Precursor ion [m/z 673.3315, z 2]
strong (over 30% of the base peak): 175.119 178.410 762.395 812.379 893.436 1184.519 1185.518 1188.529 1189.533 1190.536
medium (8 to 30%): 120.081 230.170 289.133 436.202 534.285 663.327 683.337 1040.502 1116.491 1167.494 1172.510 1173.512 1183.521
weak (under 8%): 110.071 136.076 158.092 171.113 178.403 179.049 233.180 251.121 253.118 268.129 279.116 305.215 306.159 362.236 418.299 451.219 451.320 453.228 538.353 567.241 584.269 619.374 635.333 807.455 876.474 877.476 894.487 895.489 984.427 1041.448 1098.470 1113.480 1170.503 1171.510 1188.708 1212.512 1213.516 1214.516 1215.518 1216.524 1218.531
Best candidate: [TMTpro]-GGDEVMFMR, probability 99%
PTMs: a TMTpro tag on the N-terminus | Molecular formula: C51[13C]7H93N13[15N]2O17S2 | Precursor error: -0.5 ppm | Intensity explained: 31% | Bond coverage: 7 of 8 | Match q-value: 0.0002 | From protein: Translocation protein SEC63 homolog (SEC63, Q9UGP8) | Protein's organism: Homo sapiens
Fragment assignments: y6+ = 812.38, y1+ = 175.12, b6+ = 893.44, b5+ = 762.40, b4+ = 663.33, y5+ = 683.34, b3+ = 534.29, b7+ = 1040.50, y2-NH3+ = 289.13, imm F = 120.08, y3-NH3+ = 436.20, y4+ = 584.27, y2+ = 306.16, y1-NH3+ = 158.09, y3+ = 453.23, tag ion = 305.22, a4+ = 635.33, y4-NH3+ = 567.24, y8+ = 984.43, b1+ = 362.24

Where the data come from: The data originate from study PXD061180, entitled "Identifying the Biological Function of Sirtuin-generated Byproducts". The biological source of the sample is Homo sapiens. Recorded for this sample: strain: HCT116; material: cell lysate; extract: soluble fraction after 48-58 °C heat gradient; multiplexed treatments: water control, O-acetyl-ADP-ribose, ADP-ribose, nicotinamide, NAD, AMP (1 mM each). Peptides were produced with trypsin as the protease. Mass spectrometer: Orbitrap Fusion Lumos. Fragmentation method: HCD.